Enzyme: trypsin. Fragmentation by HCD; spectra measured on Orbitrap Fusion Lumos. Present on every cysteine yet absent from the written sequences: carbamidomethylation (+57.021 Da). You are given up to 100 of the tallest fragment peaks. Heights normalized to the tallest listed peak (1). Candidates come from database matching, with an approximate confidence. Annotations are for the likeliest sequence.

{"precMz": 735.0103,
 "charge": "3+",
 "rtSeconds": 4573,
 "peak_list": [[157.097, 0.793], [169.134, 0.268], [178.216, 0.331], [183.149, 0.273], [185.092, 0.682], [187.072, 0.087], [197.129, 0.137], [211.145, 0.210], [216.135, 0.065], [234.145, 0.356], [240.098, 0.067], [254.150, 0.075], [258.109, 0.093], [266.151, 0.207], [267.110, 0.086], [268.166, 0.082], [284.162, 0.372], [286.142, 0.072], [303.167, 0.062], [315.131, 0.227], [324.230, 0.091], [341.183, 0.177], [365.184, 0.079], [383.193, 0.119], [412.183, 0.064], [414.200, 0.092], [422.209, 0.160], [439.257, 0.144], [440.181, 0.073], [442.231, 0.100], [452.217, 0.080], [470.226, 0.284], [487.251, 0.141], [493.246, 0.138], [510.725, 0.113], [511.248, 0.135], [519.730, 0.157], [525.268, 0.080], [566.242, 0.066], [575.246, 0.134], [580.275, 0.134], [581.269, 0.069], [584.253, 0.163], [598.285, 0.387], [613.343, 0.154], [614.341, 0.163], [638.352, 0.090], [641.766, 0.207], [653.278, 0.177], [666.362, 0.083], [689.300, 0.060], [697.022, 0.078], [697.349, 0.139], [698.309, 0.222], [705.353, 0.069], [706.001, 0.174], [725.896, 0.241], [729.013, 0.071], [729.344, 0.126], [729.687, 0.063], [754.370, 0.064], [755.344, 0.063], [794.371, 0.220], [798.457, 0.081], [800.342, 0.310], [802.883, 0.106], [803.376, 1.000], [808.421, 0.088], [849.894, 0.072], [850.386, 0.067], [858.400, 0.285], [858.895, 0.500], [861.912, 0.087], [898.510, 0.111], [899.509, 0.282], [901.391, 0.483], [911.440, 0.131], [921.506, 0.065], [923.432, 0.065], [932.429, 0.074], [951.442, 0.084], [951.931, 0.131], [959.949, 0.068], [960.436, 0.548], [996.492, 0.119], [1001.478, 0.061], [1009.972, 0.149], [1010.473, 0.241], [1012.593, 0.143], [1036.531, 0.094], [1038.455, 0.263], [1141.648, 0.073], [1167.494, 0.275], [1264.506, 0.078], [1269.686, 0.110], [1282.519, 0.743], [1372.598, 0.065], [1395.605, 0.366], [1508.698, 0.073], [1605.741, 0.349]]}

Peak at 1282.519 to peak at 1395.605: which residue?
Delta = 113.086; match: leucine or isoleucine (L/I) (residue mass 113.084).

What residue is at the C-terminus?
Lysine [K].

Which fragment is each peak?
y2 234.145
y3 365.184
y4 422.209
y5 493.246
y6 653.278
y7 800.342
y8 901.391
y9 1038.455
y9++ 519.730
y10 1167.494
y10++ 584.253
y11 1282.519
y11++ 641.766
y12 1395.605
y12++ 698.309
y13 1508.698
y14 1605.741
y14++ 803.376
y17++ 960.436
y18++ 1009.972
y19+++ 706.001
b2 185.092
b3 284.162
b4 341.183
b5 470.226
b6 598.285
b8 808.421
b9 921.506
b10 1036.531
y2-H2O 216.135
y9-H2O++ 510.725
y10-H2O++ 575.246
y11-H2O 1264.506
y12-H2O++ 689.300
y14-H2O++ 794.371
y15-H2O++ 858.400
y15-NH3++ 858.895
y17-H2O++ 951.442
y17-NH3++ 951.931
b3-H2O 266.151
b5-H2O 452.217
b6-H2O 580.275
a2 157.097
a5 442.231
precursor-H2O+++ 729.013
precursor-NH3+++ 729.344
int(PV-CO) 169.134
int(PI-CO) 183.149
int(GE) 187.072
int(PV) 197.129
int(PI) 211.145
int(EQ-H2O) 240.098
int(PVG) 254.150
int(EQ) 258.109
int(EH) 267.110
int(VGE) 286.142
int(GEQ) 315.131
int(PIL) 324.230
int(PVGE) 383.193
int(GEQP) 412.183
int(VGEQ) 414.200
int(PILN[+0.9840]) 439.257
y18++ isotope 1010.473

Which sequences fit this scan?
SPVGEQPILN[+0.9840]EHTFCAGMSK
Reliability: confident